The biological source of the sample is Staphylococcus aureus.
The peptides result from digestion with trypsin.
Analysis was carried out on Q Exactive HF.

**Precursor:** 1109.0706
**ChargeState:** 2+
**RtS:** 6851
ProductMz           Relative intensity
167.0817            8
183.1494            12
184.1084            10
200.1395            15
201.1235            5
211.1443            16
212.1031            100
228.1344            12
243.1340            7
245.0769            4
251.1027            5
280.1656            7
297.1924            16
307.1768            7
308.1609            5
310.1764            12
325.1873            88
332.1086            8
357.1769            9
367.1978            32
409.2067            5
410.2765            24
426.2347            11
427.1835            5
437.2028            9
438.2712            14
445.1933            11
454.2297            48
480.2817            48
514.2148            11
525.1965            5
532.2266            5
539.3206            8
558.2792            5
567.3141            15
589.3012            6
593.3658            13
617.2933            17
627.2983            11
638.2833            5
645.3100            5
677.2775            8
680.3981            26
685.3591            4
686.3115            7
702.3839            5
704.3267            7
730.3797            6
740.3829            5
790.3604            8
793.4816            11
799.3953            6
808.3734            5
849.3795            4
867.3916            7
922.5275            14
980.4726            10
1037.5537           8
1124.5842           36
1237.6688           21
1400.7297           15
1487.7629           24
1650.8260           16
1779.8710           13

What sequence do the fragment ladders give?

With m/z 1109.0706 and charge 2+, the precursor has a neutral mass of 2216.127 Da.

Here is the y series, read from the C-terminus and starting from water plus a proton (19.018):
y2 310.1764: +291.1586 = possibly K + Y (order not shown)
y3 367.1978: +57.0214 = G
y4 480.2817: +113.0839 = L/I
y5 593.3658: +113.0841 = L/I
y6 680.3981: +87.0323 = S
y7 793.4816: +113.0835 = L/I
y8 922.5275: +129.0459 = E
y9 1037.5537: +115.0262 = D
y10 1124.5842: +87.0305 = S
y11 1237.6688: +113.0846 = L/I
y12 1400.7297: +163.0609 = Y
y13 1487.7629: +87.0332 = S
y14 1650.8260: +163.0631 = Y
y15 1779.8710: +129.0450 = E
Between the last y ion and the whole peptide (MH+): 437.26 = a stretch that the mass alone does not identify

b series, reading in from the N-terminus, initial value a proton (1.007):
b2 211.1443: +210.1370 = possibly L/I + P (order not shown)
b3 325.1873: +114.0430 = N
b4 438.2712: +113.0839 = L/I
b5 567.3141: +129.0429 = E
b6 730.3797: +163.0656 = Y
b8 980.4726: +250.0929 = possibly S + Y (order not shown)

Combined: [gap 210.1370]NLEYSYLSDELSLLG[gap 291.1586]. These steps give only the mass of each gap. Leu and Ile weigh the same, so both are written L.

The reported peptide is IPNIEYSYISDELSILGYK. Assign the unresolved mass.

Gap 210.1370 -> IP (210.137)
Gap 291.1586 -> YK (291.158)
Peptide mass: 2216.125 Da (calculated).

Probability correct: 99%
Peak identities: y2 (310.1764), y3 (367.1978), y4 (480.2817), y5 (593.3658), y6 (680.3981), y7 (793.4816), y8 (922.5275), y9 (1037.5537), y10 (1124.5842), y11 (1237.6688), y12 (1400.7297), y13 (1487.7629), y14 (1650.8260), y15 (1779.8710), b2 (211.1443), b3 (325.1873), b4 (438.2712), b5 (567.3141), b6 (730.3797), b8 (980.4726), b3-H2O (307.1768), b3-NH3 (308.1609), b7-H2O (799.3953), a2 (183.1494), a3 (297.1924), a4 (410.2765), a5 (539.3206), a6 (702.3839), internal PN-CO (184.1084), internal NI-CO (200.1395), internal IS (201.1235), internal PN (212.1031), internal NI (228.1344), internal IE (243.1340), internal DE (245.0769), internal YS (251.1027), internal SDE (332.1086), internal NIE (357.1769), internal ISDE (445.1933), internal PNIE (454.2297), internal PNIEY (617.2933), internal PNIEYS (704.3267)